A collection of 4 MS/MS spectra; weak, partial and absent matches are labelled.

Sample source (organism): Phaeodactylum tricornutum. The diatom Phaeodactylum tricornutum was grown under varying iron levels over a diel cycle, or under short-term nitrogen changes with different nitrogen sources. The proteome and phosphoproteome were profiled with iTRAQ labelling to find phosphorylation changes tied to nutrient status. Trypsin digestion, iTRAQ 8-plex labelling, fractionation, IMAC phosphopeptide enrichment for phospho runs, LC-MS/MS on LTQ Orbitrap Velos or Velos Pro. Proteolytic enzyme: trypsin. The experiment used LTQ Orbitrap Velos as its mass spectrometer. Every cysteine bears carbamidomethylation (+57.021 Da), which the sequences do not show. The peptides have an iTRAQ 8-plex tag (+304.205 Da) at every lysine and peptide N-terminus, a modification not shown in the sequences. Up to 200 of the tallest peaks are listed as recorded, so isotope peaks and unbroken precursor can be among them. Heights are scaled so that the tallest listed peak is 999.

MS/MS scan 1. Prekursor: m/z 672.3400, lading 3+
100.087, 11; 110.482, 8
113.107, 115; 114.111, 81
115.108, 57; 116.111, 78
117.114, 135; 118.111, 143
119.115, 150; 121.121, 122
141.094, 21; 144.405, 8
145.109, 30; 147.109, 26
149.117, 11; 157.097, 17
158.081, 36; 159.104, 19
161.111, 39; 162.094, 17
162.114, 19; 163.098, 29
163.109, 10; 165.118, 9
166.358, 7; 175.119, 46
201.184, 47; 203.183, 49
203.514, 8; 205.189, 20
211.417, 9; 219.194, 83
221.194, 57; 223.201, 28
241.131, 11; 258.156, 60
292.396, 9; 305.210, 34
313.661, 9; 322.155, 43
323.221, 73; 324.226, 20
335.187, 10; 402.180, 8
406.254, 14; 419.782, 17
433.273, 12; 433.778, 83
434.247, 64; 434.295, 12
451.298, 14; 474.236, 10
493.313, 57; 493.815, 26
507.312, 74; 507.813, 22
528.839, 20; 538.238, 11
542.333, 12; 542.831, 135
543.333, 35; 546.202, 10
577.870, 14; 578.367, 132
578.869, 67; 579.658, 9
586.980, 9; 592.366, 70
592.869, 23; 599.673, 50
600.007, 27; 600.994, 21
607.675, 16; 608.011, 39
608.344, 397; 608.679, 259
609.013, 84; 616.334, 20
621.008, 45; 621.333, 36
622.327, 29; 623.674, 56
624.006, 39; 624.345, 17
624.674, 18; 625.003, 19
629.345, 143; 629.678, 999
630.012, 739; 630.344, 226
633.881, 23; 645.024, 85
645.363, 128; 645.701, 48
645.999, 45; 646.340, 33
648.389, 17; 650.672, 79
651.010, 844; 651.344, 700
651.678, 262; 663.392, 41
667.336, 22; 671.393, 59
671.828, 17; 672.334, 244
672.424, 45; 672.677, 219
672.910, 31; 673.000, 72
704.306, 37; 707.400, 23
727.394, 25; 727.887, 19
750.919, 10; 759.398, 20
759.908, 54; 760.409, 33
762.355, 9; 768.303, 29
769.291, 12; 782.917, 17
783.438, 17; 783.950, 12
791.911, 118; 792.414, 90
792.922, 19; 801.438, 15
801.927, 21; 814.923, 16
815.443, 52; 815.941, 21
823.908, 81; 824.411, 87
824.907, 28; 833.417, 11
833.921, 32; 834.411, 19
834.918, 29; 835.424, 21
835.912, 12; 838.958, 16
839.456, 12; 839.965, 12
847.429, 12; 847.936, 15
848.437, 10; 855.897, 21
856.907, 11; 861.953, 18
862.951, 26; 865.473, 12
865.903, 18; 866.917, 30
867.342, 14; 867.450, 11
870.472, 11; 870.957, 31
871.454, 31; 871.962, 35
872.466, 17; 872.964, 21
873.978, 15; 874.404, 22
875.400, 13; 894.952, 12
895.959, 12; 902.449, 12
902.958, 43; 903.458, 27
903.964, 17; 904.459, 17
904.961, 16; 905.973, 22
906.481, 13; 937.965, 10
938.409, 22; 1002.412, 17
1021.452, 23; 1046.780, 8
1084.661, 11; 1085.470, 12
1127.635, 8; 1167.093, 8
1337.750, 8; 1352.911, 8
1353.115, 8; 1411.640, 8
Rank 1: EKFAVM[Dioxidation]MSEM[Oxidation]R (prob. 0.20); or EKFAVMM[Dioxidation]SEM[Oxidation]R (prob. 0.20)
Fragment assignments (first sequence): 113.107 [tag reporter]; 114.111 [tag reporter]; 115.108 [tag reporter]; 116.111 [tag reporter]; 117.114 [tag reporter]; 118.111 [tag reporter]; 119.115 [tag reporter]; 121.121 [tag reporter]; 175.119 [y(1)]; 258.156 [y(2)-CH4SO]; 305.210 [whole tag]; 322.155 [y(2)]; 406.254 [a(1)]; 433.778 [b(2)++]; 434.247 [b(1)]; 507.312 [b(3)++]; 507.813 [b(3)++ iso1]; 542.831 [b(4)++]; 543.333 [b(4)++ iso1]; 592.366 [b(5)++]; 592.869 [b(5)++ iso1]; 651.010 [p-CH4SO+++]; 651.344 [p-CH4SO+++ iso1]; 651.678 [p-CH4SO+++ iso2]; 768.303 [y(6)-CH4SO]; 782.917 [b(8)++]; 847.429 [b(9)++]; 847.936 [b(9)++ iso1]; 848.437 [b(9)++ iso2]; 938.409 [y(8)-CH4SO]; 1002.412 [y(8)]; 1084.661 [b(4)]; 1085.470 [y(9)-CH4SO]

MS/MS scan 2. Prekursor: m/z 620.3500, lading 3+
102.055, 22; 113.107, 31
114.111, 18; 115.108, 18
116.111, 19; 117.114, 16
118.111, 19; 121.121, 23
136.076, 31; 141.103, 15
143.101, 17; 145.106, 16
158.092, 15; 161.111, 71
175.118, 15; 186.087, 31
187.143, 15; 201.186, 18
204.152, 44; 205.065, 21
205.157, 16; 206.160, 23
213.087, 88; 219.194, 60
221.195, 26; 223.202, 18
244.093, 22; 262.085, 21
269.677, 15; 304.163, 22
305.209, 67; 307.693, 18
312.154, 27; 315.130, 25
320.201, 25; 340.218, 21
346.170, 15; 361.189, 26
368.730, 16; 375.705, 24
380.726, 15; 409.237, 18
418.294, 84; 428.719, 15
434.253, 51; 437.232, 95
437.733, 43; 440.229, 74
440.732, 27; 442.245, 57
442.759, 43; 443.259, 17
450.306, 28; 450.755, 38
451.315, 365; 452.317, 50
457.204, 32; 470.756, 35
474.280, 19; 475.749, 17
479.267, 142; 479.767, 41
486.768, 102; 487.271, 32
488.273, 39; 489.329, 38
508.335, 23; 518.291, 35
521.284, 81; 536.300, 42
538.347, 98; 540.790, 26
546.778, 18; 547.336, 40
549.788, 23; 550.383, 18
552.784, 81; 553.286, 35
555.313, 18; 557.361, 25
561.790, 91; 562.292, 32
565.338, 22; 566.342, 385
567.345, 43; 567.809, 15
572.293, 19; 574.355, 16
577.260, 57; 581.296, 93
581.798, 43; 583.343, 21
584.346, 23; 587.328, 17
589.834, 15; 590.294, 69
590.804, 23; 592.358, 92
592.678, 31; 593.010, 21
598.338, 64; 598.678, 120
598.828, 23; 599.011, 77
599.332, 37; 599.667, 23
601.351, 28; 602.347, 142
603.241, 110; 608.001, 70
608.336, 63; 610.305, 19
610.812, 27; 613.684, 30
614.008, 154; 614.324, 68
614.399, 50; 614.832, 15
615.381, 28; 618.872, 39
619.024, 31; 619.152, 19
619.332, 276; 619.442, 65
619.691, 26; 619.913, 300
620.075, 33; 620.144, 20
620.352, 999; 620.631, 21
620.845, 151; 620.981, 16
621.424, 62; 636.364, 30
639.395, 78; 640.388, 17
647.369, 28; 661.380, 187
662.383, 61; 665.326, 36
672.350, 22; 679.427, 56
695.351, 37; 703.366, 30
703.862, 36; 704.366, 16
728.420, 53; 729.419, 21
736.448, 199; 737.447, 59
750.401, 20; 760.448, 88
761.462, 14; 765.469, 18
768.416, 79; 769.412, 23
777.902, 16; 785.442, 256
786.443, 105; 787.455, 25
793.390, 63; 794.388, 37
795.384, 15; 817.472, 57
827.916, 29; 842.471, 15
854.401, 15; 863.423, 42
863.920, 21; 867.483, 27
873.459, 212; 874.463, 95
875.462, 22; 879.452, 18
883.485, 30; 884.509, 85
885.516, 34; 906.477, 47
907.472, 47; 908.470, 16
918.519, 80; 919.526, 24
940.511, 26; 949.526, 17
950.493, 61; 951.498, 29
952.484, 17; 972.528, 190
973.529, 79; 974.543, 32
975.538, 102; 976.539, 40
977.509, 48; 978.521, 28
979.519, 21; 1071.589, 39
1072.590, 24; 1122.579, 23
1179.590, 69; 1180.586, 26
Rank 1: ELNPDVVGNYK with an M+3 precursor (prob. 0.99)
Fragment assignments: 102.055 [imm. E]; 113.107 [tag reporter]; 114.111 [tag reporter]; 115.108 [tag reporter]; 116.111 [tag reporter]; 117.114 [tag reporter]; 118.111 [tag reporter]; 121.121 [tag reporter]; 136.076 [imm. Y]; 305.209 [whole tag]; 307.693 [y(2)++]; 312.154 [int. PDV]; 434.253 [b(1)]; 442.759 [y(5)++]; 443.259 [y(5)++ iso1]; 451.315 [y(1)]; 452.317 [y(1) iso1]; 547.336 [b(2)]; 598.338 [y(8)++]; 661.380 [b(3)]; 662.383 [b(3) iso1]; 728.420 [y(3)]; 729.419 [y(3) iso1]; 768.416 [y(4)-NH3]; 785.442 [y(4)]; 786.443 [y(4) iso1]; 867.483 [y(5)-NH3]; 873.459 [b(5)]; 874.463 [b(5) iso1]; 875.462 [b(5) iso2]; 884.509 [y(5)]; 885.516 [y(5) iso1]; 972.528 [b(6)]; 973.529 [b(6) iso1]; 1071.589 [b(7)]; 1072.590 [b(7) iso1]

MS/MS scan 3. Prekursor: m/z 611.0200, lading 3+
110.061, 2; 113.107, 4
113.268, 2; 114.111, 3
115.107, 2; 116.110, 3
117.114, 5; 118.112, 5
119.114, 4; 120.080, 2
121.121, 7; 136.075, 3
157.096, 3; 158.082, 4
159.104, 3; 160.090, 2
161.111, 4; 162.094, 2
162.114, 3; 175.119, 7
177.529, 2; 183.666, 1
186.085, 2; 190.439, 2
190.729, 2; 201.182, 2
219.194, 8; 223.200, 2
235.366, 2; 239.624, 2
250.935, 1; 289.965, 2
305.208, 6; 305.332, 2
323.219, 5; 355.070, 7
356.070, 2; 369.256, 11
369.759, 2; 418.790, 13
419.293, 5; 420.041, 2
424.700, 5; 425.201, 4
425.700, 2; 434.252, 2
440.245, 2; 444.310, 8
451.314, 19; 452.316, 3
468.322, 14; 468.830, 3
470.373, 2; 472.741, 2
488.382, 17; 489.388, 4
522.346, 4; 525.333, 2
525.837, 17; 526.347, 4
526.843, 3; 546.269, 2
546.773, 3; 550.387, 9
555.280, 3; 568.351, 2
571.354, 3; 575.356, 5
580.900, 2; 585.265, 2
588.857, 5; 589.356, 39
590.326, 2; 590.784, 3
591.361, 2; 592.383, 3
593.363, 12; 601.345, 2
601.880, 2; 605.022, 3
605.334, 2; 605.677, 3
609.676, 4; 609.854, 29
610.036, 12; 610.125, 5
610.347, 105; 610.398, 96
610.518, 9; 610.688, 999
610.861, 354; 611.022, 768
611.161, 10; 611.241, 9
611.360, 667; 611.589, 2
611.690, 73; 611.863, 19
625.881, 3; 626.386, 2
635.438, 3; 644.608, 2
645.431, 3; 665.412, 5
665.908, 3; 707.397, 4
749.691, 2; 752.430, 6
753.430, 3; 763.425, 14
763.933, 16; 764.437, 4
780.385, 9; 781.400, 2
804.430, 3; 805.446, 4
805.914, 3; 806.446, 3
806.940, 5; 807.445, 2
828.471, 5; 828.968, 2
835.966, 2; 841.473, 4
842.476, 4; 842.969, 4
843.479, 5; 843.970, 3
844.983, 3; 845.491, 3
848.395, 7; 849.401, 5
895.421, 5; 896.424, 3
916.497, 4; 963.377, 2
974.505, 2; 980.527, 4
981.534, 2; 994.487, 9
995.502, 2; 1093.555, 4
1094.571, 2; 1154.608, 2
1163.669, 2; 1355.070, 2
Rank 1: KVVDAEYLER with an M+1 precursor (prob. 0.98)
Fragment assignments: 113.107 [tag reporter]; 114.111 [tag reporter]; 115.107 [tag reporter]; 116.110 [tag reporter]; 117.114 [tag reporter]; 118.112 [tag reporter]; 119.114 [tag reporter]; 121.121 [tag reporter]; 136.075 [imm. Y]; 175.119 [y(1)]; 369.256 [b(1)++]; 369.759 [b(1)++ iso1]; 418.790 [b(2)++]; 419.293 [b(2)++ iso1]; 468.322 [b(3)++]; 525.837 [b(4)++]; 605.022 [p-NH3+++]; 610.688 [p+++]; 611.022 [p+++ iso1]; 611.360 [p+++ iso2]; 611.690 [p+++ iso3]; 625.881 [b(6)++]; 626.386 [b(6)++ iso1]; 707.397 [b(7)++]; 780.385 [y(6)]; 828.471 [b(9)++]; 828.968 [b(9)++ iso1]; 895.421 [y(7)]; 896.424 [y(7) iso1]; 994.487 [y(8)]; 1093.555 [y(9)]

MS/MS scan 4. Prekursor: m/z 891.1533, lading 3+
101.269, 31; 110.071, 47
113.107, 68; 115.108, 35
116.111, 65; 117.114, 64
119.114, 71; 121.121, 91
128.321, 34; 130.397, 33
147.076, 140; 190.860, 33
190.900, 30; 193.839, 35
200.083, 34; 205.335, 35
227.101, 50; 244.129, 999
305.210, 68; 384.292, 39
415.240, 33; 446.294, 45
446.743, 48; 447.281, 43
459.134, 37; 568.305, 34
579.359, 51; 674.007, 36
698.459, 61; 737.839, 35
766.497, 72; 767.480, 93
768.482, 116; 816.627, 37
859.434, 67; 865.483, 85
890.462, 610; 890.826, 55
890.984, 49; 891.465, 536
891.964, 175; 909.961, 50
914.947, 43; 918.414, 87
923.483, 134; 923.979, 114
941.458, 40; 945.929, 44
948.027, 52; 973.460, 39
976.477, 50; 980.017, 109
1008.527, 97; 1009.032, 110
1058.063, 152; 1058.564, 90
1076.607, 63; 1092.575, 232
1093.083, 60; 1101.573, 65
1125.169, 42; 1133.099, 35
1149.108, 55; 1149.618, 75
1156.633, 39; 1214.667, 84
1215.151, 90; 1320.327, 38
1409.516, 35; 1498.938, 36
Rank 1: AAQM[Oxidation]GILALM[Dioxidation]VHEQLGVSLLPQ (prob. 0.40)
Fragment assignments: 110.071 [imm. H]; 113.107 [tag reporter]; 115.108 [tag reporter]; 116.111 [tag reporter]; 117.114 [tag reporter]; 119.114 [tag reporter]; 121.121 [tag reporter]; 147.076 [y(1)]; 227.101 [y(2)-NH3]; 244.129 [y(2)]; 305.210 [whole tag]; 447.281 [b(2)]; 859.434 [b(13)++]; 923.483 [b(14)++]; 923.979 [b(14)++ iso1]; 980.017 [b(15)++]; 1008.527 [b(16)++]; 1009.032 [b(16)++ iso1]; 1058.063 [b(17)++]; 1058.564 [b(17)++ iso1]; 1076.607 [b(8)]; 1092.575 [b(18)-H2O++]; 1093.083 [b(18)-H2O++ iso1]; 1101.573 [b(18)++]; 1149.108 [b(19)-H2O++]; 1149.618 [b(19)-H2O++ iso1]; 1214.667 [b(20)++]